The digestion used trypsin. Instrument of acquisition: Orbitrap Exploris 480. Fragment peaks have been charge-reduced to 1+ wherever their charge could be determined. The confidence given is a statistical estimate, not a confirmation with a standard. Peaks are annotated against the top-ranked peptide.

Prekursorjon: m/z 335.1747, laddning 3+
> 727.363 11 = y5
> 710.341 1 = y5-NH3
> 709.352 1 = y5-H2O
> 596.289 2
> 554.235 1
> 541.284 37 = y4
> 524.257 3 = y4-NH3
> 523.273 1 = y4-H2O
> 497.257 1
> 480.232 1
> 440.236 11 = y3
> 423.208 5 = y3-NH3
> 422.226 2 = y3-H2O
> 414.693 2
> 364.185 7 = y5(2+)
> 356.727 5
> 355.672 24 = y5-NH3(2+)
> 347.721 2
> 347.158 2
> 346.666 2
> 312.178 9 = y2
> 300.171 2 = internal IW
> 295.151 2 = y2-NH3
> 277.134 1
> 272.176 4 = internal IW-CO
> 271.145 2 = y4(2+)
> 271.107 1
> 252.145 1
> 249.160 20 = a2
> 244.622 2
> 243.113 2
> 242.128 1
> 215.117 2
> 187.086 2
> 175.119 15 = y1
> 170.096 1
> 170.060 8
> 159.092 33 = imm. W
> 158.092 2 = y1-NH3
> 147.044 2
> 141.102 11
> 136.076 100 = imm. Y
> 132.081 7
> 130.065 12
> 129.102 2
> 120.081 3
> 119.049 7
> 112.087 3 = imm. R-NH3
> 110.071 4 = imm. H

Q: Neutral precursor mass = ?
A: M = (m/z − 1.00728) × 3 = 1002.502 Da.

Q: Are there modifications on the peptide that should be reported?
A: No, none to report.

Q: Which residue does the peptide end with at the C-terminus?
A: Arginine (R)

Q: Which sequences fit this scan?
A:
* YIWTQHR (prob. 99%)